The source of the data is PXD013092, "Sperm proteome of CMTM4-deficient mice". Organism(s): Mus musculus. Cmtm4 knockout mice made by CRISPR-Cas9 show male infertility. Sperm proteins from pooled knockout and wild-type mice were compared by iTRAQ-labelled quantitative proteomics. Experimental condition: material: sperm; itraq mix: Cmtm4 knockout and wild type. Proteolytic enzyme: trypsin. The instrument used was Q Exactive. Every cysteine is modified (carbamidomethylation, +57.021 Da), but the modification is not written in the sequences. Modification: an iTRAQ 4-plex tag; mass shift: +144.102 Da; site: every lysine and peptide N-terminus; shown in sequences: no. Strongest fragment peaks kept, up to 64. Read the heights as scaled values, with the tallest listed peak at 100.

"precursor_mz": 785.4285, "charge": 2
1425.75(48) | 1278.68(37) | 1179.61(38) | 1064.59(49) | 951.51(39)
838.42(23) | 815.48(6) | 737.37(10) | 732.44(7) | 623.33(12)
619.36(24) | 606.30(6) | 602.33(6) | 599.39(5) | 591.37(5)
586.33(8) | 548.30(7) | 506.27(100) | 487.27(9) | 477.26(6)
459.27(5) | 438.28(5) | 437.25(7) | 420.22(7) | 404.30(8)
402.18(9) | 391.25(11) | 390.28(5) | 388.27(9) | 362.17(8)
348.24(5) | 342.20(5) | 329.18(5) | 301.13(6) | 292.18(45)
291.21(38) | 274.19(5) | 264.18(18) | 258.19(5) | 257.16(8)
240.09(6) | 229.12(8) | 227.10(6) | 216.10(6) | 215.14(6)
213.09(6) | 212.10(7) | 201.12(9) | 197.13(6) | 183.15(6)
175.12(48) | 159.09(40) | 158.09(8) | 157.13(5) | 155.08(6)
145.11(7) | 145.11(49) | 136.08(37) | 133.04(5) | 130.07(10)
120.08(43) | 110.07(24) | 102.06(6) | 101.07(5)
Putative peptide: FVDILTNWYVR - confident
Mods: only the fixed ones | Precursor mass error: -3.1 ppm | Cleavages seen: 10 of 10 | Source protein: Isoleucine--tRNA ligase, cytoplasmic (Iars1, Q8BU30) | Residues: 726-736 | Protein's organism: Mus musculus
Matched peaks:
120.08,imm F
136.08,imm Y
145.11,whole tag
158.09,y1-NH3+
159.09,imm W
175.12,y1+
197.13,internal-LT-H2O
201.12,internal-DI-CO
215.14,internal-LT
216.10,internal-TN
229.12,internal-DI
257.16,y2-NH3+
264.18,a1+
274.19,y2+
292.18,b1+
301.13,internal-NW
329.18,internal-LTN
342.20,internal-DIL
391.25,b2+
402.18,internal-TNW
420.22,y3-NH3+
437.25,y3+
506.27,b3+
591.37,a4+
606.30,y4-NH3+
619.36,b4+
623.33,y4+
732.44,b5+
737.37,y5+
815.48,b6-H2O+
838.42,y6+
951.51,y7+
1064.59,y8+
1179.61,y9+
1278.68,y10+